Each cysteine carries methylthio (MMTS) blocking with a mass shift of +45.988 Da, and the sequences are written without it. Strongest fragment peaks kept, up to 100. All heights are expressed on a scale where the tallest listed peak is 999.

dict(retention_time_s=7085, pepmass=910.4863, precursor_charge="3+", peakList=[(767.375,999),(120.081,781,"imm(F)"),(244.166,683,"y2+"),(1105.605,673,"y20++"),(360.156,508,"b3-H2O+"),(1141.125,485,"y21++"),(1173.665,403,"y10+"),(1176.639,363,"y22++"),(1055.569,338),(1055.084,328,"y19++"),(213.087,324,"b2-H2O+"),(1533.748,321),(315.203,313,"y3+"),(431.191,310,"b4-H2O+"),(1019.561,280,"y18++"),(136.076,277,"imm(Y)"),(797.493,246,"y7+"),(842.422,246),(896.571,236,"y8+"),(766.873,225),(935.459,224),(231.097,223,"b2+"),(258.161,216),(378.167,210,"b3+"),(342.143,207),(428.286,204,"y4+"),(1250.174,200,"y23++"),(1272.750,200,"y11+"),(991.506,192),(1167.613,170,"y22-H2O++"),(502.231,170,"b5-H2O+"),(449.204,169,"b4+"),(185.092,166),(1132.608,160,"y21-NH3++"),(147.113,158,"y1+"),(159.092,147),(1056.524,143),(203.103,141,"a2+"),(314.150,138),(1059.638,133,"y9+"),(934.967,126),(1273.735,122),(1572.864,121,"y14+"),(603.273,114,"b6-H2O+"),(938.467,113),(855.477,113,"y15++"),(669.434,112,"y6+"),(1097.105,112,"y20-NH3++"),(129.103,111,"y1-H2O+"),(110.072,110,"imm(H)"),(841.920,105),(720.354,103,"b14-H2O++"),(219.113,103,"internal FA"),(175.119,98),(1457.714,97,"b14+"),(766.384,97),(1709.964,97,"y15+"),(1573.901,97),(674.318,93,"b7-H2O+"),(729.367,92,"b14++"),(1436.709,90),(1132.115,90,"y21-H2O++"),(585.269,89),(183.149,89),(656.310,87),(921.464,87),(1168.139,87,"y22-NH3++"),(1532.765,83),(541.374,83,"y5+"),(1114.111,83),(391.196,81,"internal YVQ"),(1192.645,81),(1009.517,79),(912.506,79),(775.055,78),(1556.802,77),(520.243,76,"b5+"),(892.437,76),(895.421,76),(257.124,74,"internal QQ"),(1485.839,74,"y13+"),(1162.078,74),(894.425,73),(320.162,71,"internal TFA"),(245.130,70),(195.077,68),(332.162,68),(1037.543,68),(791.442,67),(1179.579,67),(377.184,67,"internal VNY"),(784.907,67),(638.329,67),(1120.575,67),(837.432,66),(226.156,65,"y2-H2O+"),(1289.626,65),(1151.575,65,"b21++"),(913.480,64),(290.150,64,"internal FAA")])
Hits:
- ETFAATASQLHSNVVNYVQQILAPK: 99%
Modifications: none
Elemental formula: C122H193N33O38
Precursor mass error: +6.8 ppm
Protein match: Aminopeptidase B (Rnpep, Q6P7D2)
Measured neutral mass: 2728.437 Da
Residues the ladder does not order: E1-T2, S8-L10, N13-V14

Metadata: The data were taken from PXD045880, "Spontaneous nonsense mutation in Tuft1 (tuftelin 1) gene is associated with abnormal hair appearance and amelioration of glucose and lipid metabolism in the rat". The origin of the sample is Rattus norvegicus. Enzyme used for proteolysis: trypsin. For these measurements the instrument was Orbitrap Exploris 480 and fragmentation was done by HCD.